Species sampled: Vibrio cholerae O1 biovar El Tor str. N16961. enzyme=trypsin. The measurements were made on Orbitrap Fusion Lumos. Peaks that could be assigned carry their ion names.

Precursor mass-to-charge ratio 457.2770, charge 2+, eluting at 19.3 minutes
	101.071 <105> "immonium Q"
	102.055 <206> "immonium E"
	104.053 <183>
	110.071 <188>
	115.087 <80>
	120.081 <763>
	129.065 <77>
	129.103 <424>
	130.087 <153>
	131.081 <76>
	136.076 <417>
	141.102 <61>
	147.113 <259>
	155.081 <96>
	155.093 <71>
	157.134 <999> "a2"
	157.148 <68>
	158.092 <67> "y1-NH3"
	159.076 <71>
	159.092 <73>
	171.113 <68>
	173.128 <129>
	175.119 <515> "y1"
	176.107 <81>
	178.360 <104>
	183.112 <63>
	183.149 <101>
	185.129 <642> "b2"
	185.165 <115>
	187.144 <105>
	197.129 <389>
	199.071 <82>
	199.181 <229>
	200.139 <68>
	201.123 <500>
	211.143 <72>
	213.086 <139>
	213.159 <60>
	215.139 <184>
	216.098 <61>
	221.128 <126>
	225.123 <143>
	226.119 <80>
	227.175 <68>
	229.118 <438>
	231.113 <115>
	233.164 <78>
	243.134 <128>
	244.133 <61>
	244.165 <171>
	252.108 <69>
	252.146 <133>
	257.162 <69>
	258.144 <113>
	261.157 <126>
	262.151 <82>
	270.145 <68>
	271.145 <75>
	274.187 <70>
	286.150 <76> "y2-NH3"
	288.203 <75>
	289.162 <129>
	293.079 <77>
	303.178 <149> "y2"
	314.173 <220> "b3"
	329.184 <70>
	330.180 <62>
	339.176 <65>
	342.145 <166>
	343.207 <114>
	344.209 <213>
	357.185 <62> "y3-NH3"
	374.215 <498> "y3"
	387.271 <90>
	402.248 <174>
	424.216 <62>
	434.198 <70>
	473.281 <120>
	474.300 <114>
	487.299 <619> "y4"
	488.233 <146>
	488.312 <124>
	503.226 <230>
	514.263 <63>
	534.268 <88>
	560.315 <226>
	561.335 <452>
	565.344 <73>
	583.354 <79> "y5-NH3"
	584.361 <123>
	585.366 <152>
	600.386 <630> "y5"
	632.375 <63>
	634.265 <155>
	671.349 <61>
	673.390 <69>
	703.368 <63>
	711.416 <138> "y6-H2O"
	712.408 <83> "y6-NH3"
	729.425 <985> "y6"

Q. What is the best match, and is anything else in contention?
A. ALELLAQR
Estimated confidence: high, 99%
Also possible: -

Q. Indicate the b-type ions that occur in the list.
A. b2 and b3.

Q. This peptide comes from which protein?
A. Glutaminase (glsA, Q9KUR1), residues 293 to 300.

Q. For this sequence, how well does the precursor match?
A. +0.2 ppm, based on a calculated m/z of 457.2769.

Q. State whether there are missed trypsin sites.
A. None present.